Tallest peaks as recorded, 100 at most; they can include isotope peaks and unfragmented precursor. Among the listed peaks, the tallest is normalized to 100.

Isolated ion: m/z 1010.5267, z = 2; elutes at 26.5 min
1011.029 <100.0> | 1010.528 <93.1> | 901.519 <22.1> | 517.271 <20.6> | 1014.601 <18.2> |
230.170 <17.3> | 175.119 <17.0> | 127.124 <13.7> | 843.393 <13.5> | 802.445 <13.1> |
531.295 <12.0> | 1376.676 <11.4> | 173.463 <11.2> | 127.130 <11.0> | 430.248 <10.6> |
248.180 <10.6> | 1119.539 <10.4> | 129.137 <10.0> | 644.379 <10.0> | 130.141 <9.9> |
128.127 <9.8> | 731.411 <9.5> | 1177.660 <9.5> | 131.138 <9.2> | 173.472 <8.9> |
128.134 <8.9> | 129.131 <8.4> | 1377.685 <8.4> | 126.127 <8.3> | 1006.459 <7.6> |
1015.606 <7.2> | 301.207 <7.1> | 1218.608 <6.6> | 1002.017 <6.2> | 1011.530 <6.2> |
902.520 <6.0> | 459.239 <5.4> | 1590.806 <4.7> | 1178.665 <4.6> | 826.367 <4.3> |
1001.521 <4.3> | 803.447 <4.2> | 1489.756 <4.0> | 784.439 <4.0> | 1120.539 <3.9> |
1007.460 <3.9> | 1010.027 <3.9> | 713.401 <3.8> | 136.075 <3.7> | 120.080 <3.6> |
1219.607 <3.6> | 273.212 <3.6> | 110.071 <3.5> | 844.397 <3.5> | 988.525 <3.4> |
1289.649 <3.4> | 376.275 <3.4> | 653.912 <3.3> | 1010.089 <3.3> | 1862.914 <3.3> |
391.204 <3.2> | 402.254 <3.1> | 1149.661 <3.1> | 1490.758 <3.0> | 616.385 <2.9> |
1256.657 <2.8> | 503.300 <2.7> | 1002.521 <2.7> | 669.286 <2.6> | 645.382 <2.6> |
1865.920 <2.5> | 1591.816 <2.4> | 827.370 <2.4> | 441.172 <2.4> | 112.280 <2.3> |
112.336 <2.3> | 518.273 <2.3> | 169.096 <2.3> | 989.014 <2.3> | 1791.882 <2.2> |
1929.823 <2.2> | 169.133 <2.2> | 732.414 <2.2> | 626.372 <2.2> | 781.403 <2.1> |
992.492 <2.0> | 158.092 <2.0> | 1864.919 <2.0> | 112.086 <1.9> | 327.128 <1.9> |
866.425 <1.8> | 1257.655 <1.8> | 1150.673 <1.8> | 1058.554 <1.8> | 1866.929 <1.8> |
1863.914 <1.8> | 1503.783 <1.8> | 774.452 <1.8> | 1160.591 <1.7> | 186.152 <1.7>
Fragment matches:
175.119  y1 +R
517.271  y4 +NLD
843.393  y7 +PND
1006.459  y8 +Y
1119.539  y9 +L
1218.608  y10 +V
1289.649  y11 +A
1376.676  y12 +S
1489.756  y13 +I
1590.806  y14 +T
301.207  b1 +[+229.1629]-A
430.248  b2 +E
531.295  b3 +T
644.379  b4 +I
731.411  b5 +S
802.445  b6 +A
901.519  b7 +V
1014.601  b8 +L
1177.660  b9 +Y
1503.783  b12 +PND
158.092  y1-NH3
826.367  y7-NH3
626.372  b4-H2O
713.401  b5-H2O
784.439  b6-H2O
273.212  a1
402.254  a2
503.300  a3
616.385  a4
774.452  a6
1149.661  a9
1001.521  precursor-H2O++
1002.017  precursor-NH3++
1010.528  precursor++
327.128  int. PND
441.172  int. PNDN
669.286  int. PNDNLD
112.086  immonium R-NH3
136.075  immonium Y
230.170  tag ion
126.127  reporter
127.124  reporter
127.130  reporter
128.127  reporter
128.134  reporter
129.131  reporter
129.137  reporter
130.141  reporter
131.138  reporter
518.273  y4 isotope
645.382  b4 isotope
732.414  b5 isotope
803.447  b6 isotope
827.370  y7-NH3 isotope
844.397  y7 isotope
902.520  b7 isotope
1002.521  precursor-NH3++ isotope
1007.460  y8 isotope
1011.029  precursor++ isotope
1011.530  precursor++ 2nd isotope
1015.606  b8 isotope
1120.539  y9 isotope
1150.673  a9 isotope
1178.665  b9 isotope
1219.607  y10 isotope
1377.685  y12 isotope
1490.758  y13 isotope
1591.816  y14 isotope
Candidates:
1) [+229.1629]-AETISAVLYPNDNLDR	99%
Matched intensity: 86%
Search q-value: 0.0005
From protein: Alpha-1,4 glucan phosphorylase (CTHT_0039120, G0S3W5)
Observed mass: 2019.039 Da

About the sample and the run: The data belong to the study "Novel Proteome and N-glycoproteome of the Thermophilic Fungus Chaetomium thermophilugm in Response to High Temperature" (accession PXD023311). The sample was taken from Thermochaetoides thermophila. The sample: strain: CGMCC 3.17990; material: mycelium; medium: CCM medium; time: 3 days growth; temperature: 30, 50 and 55 °C mixed in one TMT set; fraction: 16. Digestion enzyme: trypsin. Tandem mass spectra were obtained on Q Exactive Plus by means of HCD fragmentation.